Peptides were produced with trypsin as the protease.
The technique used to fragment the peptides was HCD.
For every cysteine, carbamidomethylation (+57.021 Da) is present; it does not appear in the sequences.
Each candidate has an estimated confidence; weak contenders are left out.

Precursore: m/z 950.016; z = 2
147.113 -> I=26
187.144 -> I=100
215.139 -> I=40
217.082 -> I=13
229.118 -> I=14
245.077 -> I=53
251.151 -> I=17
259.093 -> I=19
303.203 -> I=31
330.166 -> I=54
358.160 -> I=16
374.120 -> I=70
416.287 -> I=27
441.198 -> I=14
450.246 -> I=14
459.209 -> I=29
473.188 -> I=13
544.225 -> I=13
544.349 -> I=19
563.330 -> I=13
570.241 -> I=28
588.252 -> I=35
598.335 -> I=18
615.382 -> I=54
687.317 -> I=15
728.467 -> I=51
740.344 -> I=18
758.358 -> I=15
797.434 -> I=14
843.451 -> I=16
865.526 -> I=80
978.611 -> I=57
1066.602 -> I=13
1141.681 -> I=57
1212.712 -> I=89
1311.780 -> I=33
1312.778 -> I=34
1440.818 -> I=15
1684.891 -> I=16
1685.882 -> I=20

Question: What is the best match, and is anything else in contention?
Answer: TLDEEVAYLHLAQLGVK (confidence 0.99)

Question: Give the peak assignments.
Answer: 147.113 is y1+ | 187.144 is a2+ | 215.139 is b2+ | 217.082 is internal DE-CO | 229.118 is internal LD | 245.077 is internal DE | 251.151 is internal LH | 259.093 is internal EE | 303.203 is y3+ | 330.166 is b3+ | 358.160 is internal LDE | 374.120 is internal DEE | 416.287 is y4+ | 441.198 is b4-H2O+ | 450.246 is internal HLAQ | 459.209 is b4+ | 473.188 is internal DEEV | 544.349 is y5+ | 570.241 is b5-H2O+ | 588.252 is b5+ | 615.382 is y6+ | 687.317 is b6+ | 728.467 is y7+ | 740.344 is b7-H2O+ | 758.358 is b7+ | 865.526 is y8+ | 978.611 is y9+ | 1141.681 is y10+ | 1212.712 is y11+ | 1311.780 is y12+ | 1312.778 is y12+ iso1 | 1440.818 is y13+ | 1684.891 is y15+ | 1685.882 is y15+ iso1

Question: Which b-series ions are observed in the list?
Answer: b2, b3, b4, b5, b6 and b7.